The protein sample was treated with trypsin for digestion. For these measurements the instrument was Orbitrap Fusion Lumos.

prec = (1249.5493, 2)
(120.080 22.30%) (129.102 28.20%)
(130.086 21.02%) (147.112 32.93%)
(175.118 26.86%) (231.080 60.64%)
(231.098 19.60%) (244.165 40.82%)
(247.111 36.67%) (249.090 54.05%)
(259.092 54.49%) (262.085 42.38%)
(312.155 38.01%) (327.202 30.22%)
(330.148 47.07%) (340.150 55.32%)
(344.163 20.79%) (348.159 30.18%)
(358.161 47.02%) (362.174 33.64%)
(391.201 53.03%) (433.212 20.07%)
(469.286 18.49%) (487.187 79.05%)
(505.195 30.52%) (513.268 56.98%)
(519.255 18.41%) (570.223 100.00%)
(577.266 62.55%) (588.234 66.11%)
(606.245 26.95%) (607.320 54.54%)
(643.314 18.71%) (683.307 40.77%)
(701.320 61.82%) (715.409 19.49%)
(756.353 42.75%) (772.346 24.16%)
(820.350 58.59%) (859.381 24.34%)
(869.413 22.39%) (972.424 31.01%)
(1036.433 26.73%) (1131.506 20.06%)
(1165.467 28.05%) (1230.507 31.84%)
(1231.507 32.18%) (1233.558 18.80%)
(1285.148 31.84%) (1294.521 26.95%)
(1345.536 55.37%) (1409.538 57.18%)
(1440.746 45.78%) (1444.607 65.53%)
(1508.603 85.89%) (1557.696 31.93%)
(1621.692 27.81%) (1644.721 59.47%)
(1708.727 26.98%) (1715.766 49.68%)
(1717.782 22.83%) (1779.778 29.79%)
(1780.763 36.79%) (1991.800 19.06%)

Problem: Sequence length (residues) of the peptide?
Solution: The peptide is 22 residues long.

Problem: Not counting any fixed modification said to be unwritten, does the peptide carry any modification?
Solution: Yes. What should be reported: oxidation on M4 and oxidation on M20.

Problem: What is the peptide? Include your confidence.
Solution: EEVM(ox)TLASIVDEETDNEGEM(ox)PK (very likely)

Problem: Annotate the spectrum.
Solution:
147.11  y1
244.17  y2
391.20  y3
577.27  y5
820.35  y7
1036.43  y9
1165.47  y10
1294.52  y11
1409.54  y12
1508.60  y13
1621.69  y14
1708.73  y15
259.09  b2
358.16  b3
505.20  b4
606.25  b5
129.10  y1-H2O
130.09  y1-NH3
327.20  y3-CH4SO
513.27  y5-CH4SO
756.35  y7-CH4SO
972.42  y9-CH4SO
1230.51  y11-CH4SO
1345.54  y12-CH4SO
1444.61  y13-CH4SO
1557.70  y14-CH4SO
1644.72  y15-CH4SO
1715.77  y16-CH4SO
340.15  b3-H2O
487.19  b4-H2O
588.23  b5-H2O
701.32  b6-H2O
859.38  b8-H2O
231.10  a2
231.08  int M(ox)T-H2O
247.11  int VM(ox)
249.09  int M(ox)T
330.15  int VM(ox)T-H2O
344.16  int M(ox)TL-H2O
348.16  int VM(ox)T
362.17  int M(ox)TL
433.21  int M(ox)TLA
1231.51  y11-CH4SO isotope

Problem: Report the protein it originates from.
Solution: Endolytic murein transglycosylase (mltG, A0A2G8ICC4), residues 208 to 229.

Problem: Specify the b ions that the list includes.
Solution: b2, b3, b4 and b5.